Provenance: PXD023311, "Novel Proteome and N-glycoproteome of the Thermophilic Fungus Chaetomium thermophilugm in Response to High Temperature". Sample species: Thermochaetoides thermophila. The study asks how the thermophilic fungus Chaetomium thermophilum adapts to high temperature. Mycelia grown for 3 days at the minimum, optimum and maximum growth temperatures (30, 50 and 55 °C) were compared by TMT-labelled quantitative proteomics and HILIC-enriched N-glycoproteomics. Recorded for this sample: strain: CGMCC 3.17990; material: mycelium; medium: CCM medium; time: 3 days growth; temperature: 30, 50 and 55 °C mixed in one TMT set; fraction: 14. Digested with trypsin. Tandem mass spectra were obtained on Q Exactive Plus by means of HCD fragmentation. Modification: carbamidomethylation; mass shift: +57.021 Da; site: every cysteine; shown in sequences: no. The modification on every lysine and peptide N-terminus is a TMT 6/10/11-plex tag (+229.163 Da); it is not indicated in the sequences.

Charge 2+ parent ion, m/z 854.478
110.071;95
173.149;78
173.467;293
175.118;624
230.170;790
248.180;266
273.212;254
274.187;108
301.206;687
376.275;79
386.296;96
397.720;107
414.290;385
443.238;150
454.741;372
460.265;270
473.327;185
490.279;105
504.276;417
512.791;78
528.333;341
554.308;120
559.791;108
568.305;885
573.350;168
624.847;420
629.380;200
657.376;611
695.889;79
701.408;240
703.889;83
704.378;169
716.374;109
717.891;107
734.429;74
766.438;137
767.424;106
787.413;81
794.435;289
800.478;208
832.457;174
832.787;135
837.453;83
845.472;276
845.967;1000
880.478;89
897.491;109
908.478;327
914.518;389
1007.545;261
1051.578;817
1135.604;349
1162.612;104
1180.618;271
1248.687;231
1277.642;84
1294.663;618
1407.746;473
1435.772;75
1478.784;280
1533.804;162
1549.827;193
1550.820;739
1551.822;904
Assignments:
175.12: y1 +R
274.19: y2 +V
460.27: y3 +W
573.35: y4 +I
701.41: y5 +Q
800.48: y6 +V
914.52: y7 +N
1051.58: y8 +H
1180.62: y9 +E
1294.66: y10 +N
1407.75: y11 +L
704.38: y11++
301.21: b1 +A
414.29: b2 +L
528.33: b3 +N
657.38: b4 +E
794.44: b5 +H
908.48: b6 +N
454.74: b6++
1007.55: b7 +V
504.28: b7++
1135.60: b8 +Q
568.31: b8++
1248.69: b9 +I
624.85: b9++
717.89: b10++ +W
767.42: b11++ +V
443.24: y3-NH3
897.49: y7-NH3
1162.61: y9-H2O
1277.64: y10-NH3
559.79: b8-NH3++
273.21: a1
386.30: a2
629.38: a4
766.44: a5
880.48: a6
845.47: prec-H2O++
845.97: prec-NH3++
110.07: H immonium
230.17: whole tag
Proposed peptides:
* ALNEHNVQIWVR	0.99
Modifications: only the fixed ones
Chemical formula: C74[13C]4H123N22[15N]O20
Calculated monoisotopic mass: 1706.9419 Da
Backbone bonds with an ion: 11 of 11
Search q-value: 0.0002
Protein: ATP citrate synthase (CTHT_0015970, G0S248)
Location: 422-433
Taxon: Chaetomium thermophilum
Order taken from the database: none